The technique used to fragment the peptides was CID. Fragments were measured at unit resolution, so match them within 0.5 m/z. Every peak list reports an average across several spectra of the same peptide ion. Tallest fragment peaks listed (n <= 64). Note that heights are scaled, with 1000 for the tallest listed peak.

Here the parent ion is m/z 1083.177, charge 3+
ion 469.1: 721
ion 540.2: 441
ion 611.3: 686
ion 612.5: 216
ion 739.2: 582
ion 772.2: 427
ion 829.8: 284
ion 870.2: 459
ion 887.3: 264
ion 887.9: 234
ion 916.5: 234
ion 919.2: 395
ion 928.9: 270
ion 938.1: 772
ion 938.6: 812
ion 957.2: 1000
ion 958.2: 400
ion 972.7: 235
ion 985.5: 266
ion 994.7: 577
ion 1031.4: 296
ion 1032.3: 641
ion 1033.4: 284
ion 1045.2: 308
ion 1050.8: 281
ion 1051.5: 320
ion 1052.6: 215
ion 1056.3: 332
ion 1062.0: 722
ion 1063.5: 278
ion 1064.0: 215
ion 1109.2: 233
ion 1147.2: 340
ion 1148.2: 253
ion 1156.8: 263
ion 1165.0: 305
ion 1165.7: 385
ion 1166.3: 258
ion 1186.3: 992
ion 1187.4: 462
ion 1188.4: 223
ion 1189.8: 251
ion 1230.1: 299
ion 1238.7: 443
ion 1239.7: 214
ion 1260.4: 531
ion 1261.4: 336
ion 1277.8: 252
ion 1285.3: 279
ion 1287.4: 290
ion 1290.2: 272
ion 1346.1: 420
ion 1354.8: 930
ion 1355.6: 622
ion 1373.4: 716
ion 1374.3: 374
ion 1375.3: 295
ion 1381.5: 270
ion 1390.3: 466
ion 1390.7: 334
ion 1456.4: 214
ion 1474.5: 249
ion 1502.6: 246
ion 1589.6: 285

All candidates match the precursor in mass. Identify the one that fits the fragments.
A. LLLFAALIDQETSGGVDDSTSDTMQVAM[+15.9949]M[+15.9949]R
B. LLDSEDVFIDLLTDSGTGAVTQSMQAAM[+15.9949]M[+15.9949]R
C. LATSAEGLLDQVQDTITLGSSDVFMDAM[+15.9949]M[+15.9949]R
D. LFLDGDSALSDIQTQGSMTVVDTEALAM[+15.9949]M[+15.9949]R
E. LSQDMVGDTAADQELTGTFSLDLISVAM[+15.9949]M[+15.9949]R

Chosen: B (LLDSEDVFIDLLTDSGTGAVTQSMQAAM[+15.9949]M[+15.9949]R).

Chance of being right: 0.99
Explained peaks: 957.2 = y8 | 1186.3 = y10 | 1354.8 = b26 2+ | 938.1 = y18 2+ | 469.1 = y3 | 1373.4 = b12 | 611.3 = y5 | 1032.3 = b9 | 739.2 = y6 | 994.7 = y19 2+ | 1260.4 = b11 | 1390.3 = b27 2+ | 1187.4 = y10 13C | 870.2 = y7 | 1238.7 = y23 2+ | 540.2 = y4 | 772.2 = b7 | 958.2 = y8 13C | 919.2 = b8 | 1374.3 = b12 13C | 1147.2 = b10 | 1261.4 = b11 13C | 1165.0 = y22 2+ | 1031.4 = b20 2+ | 1589.6 = b14 | 1033.4 = b9 13C | 829.8 = y16 2+ or b15-H2O 2+ | 1050.8 = y20 2+ | 1285.3 = y11 | 928.9 = y18-H2O 2+ | 985.5 = y19-H2O 2+ | 887.3 = y17 2+ | 1148.2 = b10 13C | 1189.8 = b23 2+ | 1474.5 = b13